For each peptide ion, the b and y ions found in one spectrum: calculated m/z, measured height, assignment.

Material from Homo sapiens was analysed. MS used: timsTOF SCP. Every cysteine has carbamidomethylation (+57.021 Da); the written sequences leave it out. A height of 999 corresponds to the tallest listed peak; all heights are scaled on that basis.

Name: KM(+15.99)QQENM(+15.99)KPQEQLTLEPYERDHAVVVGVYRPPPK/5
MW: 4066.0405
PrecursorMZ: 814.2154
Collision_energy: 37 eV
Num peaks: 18
404.196 747 b3
428.756 666 y7++
438.271 807 y4
457.266 851 y8++
506.801 496 y9++
556.335 688 y10++
594.372 392 y5
757.436 511 y6
766.845 703 b12++
775.340 326 b6
856.504 67 y7
913.525 518 y8
930.453 688 b15++
1012.594 518 y9
1040.060 518 y18++
1050.471 215 b8
1111.662 999 y10
1161.124 318 y20++

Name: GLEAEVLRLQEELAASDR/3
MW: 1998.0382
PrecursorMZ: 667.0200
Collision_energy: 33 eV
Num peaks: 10
300.155 437 b3
519.252 531 y5
599.304 562 b6
632.336 375 y6
700.878 523 y12++
814.934 741 y14++
850.452 999 y15++
868.489 632 b8
890.421 578 y8
914.974 718 y16++

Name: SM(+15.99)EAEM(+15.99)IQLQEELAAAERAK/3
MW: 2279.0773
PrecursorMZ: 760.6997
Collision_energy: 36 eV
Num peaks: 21
235.075 382 b2
364.117 415 b3
374.251 263 y3
435.154 419 b4
503.294 214 y4
544.291 423 y10++
564.197 271 b5
574.331 354 y5
608.320 354 y11++
645.368 999 y6
711.232 152 b6
716.405 765 y7
785.433 181 y14++
824.316 403 b7
858.951 304 y15++
923.472 403 y16++
952.375 160 b8
1023.512 542 y18++
1065.459 234 b9
1087.574 148 y10
1215.633 177 y11

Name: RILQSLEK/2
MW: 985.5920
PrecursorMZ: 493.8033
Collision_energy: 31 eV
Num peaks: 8
383.277 630 b3
389.239 999 y3
476.271 465 y4
511.335 407 b4
598.367 725 b5
711.451 452 b6
717.414 229 y6
840.494 229 b7

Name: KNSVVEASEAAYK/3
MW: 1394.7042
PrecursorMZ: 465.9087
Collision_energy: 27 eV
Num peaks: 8
330.177 724 b3
381.213 691 y3
429.246 533 b4
528.314 541 b5
657.357 916 b6
668.325 999 y6
739.362 658 y7
868.405 191 y8

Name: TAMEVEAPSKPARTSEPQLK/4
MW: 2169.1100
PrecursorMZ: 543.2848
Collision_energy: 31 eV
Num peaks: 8
485.308 566 y4
563.814 999 y10++
671.378 778 y12++
719.904 734 y13++
755.423 477 y14++
869.478 354 y16++
916.408 345 b9
1341.749 575 y12

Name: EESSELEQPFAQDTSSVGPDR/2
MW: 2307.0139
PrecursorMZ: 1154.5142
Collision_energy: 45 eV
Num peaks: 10
444.220 989 y4
543.289 400 y5
562.199 999 b5
675.283 549 b6
804.326 779 b7
932.384 669 b8
933.427 759 y9
1176.505 929 b10
1279.591 639 y12
1376.644 569 y13